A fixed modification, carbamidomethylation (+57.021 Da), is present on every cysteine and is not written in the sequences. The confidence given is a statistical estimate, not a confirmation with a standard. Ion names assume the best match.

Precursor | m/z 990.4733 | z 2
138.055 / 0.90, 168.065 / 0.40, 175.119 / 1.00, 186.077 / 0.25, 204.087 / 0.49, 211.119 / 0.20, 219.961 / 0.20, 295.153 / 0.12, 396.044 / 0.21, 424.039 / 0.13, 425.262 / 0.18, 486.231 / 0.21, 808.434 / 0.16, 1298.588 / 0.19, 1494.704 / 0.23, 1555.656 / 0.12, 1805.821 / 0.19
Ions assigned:
y1 +R 175.119
y3 +LH 425.262
y11 1298.588
y13 +PV 1494.704
b4 486.231
b16 1805.821
y2-NH3 295.153
Best match: EEARPVPQGSCQSELHR, very likely, 90%
Mods: only the fixed ones | Elemental formula: C80H130N28O29S | Calculated monoisotopic mass: 1978.9279 Da | Mass error: +2.1 ppm | Matched intensity: 41% | Bond coverage: 4 of 16 | Measured neutral mass: 1978.932 Da

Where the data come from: Sample origin: Equus caballus. Sample details: material: synovial fluid; health: osteoarthritis; extract: ProteoMiner low-abundance protein enrichment, on-bead tryptic digest. For digestion, trypsin was used. Spectra from Q Exactive.